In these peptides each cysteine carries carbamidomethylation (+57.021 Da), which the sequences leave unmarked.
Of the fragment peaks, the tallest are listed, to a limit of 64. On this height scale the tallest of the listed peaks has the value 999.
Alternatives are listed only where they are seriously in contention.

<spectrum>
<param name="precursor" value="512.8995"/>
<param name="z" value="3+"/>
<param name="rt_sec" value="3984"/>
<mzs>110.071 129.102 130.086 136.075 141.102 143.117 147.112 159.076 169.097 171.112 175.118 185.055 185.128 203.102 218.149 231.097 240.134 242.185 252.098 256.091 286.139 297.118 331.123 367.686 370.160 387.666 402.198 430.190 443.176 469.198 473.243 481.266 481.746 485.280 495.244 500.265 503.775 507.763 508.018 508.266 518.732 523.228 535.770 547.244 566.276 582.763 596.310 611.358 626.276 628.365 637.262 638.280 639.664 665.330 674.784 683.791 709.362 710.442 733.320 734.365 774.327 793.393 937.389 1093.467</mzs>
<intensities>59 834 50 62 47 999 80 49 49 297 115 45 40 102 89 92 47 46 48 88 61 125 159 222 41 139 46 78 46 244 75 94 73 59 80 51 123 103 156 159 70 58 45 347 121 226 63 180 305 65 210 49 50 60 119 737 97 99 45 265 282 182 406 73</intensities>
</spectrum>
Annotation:
- 175.118: y1 +R
- 523.228: y4 +CST
- 637.262: y5 +N
- 774.327: y6 +H
- 387.666: y6++
- 937.389: y7 +Y
- 469.198: y7++
- 518.732: y8++ +V
- 1093.467: y9 +G
- 547.244: y9++
- 582.763: y10++ +A
- 626.276: y11++ +S
- 683.791: y12++ +D
- 733.320: y13++ +V
- 171.112: b2 +AV
- 286.139: b3 +D
- 674.784: y12-H2O++
- 143.117: a2
- 159.076: internal SA
- 331.123: internal DSAG
- 110.071: imm H
- 136.075: imm Y
Candidates:
- AVDSAGVYHNCSTR - very high, 99%
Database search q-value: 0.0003
Residues whose order the peaks leave open: C11-T13

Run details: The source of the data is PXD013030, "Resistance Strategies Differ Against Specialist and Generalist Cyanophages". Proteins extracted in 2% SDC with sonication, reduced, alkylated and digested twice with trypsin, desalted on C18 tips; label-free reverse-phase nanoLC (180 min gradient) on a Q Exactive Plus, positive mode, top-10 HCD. Recorded for this sample: organism: Synechococcus; treatment: cyanophage infection. Proteolysis: trypsin. Acquired with HCD fragmentation.